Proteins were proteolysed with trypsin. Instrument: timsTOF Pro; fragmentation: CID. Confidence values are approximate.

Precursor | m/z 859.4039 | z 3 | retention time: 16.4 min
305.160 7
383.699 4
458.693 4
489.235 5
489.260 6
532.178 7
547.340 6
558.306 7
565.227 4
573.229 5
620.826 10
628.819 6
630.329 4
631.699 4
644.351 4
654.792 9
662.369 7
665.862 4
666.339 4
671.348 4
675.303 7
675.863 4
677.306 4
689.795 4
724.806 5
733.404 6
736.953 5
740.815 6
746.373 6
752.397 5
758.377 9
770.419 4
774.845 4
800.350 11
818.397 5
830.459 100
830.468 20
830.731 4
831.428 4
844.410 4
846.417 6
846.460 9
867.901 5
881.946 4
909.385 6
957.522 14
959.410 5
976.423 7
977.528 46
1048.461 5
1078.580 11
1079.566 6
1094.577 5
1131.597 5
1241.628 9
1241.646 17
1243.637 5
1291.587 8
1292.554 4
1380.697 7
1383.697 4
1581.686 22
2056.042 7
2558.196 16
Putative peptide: not identified
Precursor neutral mass: 2575.190 Da